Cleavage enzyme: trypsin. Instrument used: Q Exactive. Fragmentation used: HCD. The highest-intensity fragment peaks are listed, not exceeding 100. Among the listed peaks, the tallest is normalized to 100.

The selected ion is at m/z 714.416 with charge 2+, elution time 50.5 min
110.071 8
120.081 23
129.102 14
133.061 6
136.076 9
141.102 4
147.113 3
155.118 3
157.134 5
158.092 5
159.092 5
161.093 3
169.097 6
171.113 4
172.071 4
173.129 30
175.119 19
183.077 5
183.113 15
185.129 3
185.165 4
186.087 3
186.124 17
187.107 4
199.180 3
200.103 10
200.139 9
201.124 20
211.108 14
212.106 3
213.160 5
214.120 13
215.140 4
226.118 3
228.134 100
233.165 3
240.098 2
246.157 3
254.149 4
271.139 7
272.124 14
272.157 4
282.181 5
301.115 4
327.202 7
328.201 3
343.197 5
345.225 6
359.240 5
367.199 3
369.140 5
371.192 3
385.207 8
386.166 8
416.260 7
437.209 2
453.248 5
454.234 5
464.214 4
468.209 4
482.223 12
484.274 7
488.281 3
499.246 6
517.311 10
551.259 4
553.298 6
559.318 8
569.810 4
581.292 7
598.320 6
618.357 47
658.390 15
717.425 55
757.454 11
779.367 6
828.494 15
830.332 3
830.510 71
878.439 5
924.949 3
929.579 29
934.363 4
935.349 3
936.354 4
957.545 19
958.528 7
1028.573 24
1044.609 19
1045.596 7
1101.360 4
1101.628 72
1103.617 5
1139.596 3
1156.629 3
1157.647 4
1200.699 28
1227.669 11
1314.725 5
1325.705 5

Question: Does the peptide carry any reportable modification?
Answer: Modifications to report: none.

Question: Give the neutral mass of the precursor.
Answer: It is 1426.817 Da, since (m/z − 1.00728) × 2 gives that value.

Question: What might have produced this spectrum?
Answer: INVGDVLVTTAAVR, 99%

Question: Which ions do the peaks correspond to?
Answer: y1-NH3 158.092 | int AV 171.113 | int VT-CO 173.129 | y1 175.119 | int VT-H2O 183.113 | int VL-CO 185.165 | int NV-CO 186.124 | a2 200.139 | int VT 201.124 | b2-NH3 211.108 | int VL 213.160 | int NV 214.120 | b2 228.134 | int NVG 271.139 | int VGD 272.124 | b3 327.202 | y3-NH3 328.201 | int TAAV 343.197 | y3 345.225 | b4-NH3 367.199 | int VGDV 371.192 | int GDVL 385.207 | int NVGD 386.166 | y4 416.260 | b5-NH3 482.223 | b5 499.246 | y5 517.311 | b6-NH3 581.292 | b6 598.320 | y6 618.357 | y7 717.425 | y8 830.510 | y9 929.579 | y10 1044.609 | y11 1101.628 | y12 1200.699

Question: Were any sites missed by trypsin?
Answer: No missed sites.

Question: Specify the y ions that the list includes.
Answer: y1, y3, y4, y5, y6, y7, y8, y9, y10, y11 and y12.

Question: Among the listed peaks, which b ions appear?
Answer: b2, b3, b5 and b6.